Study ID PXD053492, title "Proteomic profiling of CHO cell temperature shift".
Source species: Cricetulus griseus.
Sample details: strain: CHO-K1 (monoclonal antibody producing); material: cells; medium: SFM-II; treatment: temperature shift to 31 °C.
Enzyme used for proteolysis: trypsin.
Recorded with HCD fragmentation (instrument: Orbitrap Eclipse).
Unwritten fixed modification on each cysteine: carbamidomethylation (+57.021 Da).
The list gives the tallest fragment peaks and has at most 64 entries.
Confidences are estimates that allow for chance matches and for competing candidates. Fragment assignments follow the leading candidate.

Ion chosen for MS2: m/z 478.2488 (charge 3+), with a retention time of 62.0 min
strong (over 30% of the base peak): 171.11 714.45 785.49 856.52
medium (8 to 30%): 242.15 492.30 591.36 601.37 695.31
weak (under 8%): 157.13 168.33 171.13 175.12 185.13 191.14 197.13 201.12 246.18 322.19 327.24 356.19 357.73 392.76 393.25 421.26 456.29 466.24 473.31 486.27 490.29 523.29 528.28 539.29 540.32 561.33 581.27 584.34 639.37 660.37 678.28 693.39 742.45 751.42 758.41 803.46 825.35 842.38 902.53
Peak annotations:
175.12 y1 +R
466.24 y3 +YQ
581.27 y4 +D
695.31 y5 +N
842.38 y6 +F
322.19 b3 +AHL
421.26 b4 +V
492.30 b5 +A
591.36 b6 +V
678.28 y5-NH3
825.35 y6-NH3
Hits:
1. AHLVAVFNDYQR 90%
PTMs: none
Precursor mass error: -0.9 ppm
Backbone bonds with an ion: 8 of 11
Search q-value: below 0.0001
Measured neutral mass: 1431.725 Da
Residues the ladder does not order: A1-L3, Y10-Q11
Probable second peptide in the scan: VAALQNLVK/2 at m/z 478.30, with b2 171.11, b3 242.15, y2 246.18, y4 473.31, y5 601.37, y6 714.45, y7 785.49, y8 856.52